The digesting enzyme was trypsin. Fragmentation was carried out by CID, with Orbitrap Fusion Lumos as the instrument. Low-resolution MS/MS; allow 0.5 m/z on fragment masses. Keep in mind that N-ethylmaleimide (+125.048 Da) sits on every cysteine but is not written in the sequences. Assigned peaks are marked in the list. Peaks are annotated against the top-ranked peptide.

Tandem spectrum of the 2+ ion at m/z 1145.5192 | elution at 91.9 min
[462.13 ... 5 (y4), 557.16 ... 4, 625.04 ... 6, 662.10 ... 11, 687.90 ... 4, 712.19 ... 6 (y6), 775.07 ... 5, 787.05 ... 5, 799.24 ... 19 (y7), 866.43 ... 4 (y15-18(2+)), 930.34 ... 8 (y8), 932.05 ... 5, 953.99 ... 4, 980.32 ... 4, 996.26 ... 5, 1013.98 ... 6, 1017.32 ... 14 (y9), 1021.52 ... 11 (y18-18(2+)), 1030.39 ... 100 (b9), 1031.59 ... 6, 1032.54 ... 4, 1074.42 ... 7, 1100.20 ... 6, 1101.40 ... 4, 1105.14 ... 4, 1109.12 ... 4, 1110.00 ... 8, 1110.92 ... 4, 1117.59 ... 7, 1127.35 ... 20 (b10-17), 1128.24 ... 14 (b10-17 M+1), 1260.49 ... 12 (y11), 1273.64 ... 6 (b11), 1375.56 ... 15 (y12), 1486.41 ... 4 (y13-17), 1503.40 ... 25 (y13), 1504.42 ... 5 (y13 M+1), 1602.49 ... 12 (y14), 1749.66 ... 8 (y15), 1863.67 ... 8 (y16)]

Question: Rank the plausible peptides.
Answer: VMPVNFVQDNESMSSYGVMR, 0.99

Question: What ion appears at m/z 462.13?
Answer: Peak m/z 462.13 -> y4: the last 4 residues (GVMR), charge 1+.

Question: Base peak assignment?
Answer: m/z 1030.39 is labelled b9, which refers to the first 9 residues (VMPVNFVQD), charge 1+.